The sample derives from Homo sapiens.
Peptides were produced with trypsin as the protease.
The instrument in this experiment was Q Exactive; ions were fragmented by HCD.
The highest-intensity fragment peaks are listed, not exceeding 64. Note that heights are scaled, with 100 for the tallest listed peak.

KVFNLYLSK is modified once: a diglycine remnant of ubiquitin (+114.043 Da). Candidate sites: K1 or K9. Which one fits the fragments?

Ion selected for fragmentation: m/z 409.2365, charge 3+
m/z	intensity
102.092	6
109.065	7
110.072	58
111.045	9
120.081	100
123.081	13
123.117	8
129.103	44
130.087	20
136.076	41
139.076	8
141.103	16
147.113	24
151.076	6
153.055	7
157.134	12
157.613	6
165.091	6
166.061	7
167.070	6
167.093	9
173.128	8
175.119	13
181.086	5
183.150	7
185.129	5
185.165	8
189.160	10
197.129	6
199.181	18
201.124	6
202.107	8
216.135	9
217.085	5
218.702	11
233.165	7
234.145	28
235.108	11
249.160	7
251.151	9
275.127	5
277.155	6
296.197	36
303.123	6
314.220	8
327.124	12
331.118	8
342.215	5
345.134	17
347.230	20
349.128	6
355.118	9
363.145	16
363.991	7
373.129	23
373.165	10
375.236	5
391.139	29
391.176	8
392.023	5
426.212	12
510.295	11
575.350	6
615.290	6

Modified at K1: K(gg)VFNLYLSK. The signal assigned to y1+ at 147.113, y2+ at 234.145 and y3+ at 347.230 is compatible with K1 and not with K9.

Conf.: 99%
Peak labels:
- y1+, 147.113
- y2+, 234.145
- y3+, 347.230
- y4+, 510.295
- b2+, 342.215
- y1-H2O+, 129.103
- y1-NH3+, 130.087
- y2-H2O+, 216.135
- a2+, 314.220
- immonium F, 120.081
- immonium Y, 136.076